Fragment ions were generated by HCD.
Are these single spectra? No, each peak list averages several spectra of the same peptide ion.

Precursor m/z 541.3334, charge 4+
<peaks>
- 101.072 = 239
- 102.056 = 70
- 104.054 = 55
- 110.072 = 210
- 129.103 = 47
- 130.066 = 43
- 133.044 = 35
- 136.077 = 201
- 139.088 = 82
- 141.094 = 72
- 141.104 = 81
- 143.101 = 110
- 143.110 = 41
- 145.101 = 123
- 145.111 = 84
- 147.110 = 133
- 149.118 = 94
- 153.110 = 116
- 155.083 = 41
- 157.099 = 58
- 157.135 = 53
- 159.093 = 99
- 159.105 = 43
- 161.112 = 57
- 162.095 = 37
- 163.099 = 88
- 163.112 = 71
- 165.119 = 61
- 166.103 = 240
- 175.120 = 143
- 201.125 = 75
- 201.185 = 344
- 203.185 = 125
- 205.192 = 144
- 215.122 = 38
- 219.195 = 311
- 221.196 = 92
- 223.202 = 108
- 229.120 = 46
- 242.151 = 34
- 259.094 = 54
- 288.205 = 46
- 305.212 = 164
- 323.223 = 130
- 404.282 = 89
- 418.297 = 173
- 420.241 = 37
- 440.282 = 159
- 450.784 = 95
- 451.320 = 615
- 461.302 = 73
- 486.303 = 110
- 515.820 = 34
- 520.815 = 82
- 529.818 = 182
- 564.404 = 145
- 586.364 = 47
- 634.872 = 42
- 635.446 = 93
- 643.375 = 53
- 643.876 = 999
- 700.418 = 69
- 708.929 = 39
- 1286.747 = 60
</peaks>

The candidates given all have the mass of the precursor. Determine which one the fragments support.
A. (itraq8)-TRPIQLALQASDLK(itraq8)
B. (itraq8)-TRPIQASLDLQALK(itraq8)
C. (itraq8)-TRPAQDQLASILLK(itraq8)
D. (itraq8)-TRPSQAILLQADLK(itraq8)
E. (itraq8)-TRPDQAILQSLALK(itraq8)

The answer is B, (itraq8)-TRPIQASLDLQALK(itraq8). Matches among the b and y ions: 4 for A, 10 for B, 4 for C, 5 for D and 5 for E.

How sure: 0.99
Annotated peaks:
Imm-Q 101.072
whole tag 305.212
b5++ 450.784
y1 451.320
b6++ 486.303
b7-H2O++ 520.815
b7++ 529.818
y2 564.404
b8++ 586.364
b9-H2O++ 634.872
y3 635.446
b9++ 643.876
b10++ 700.418
b9 1286.747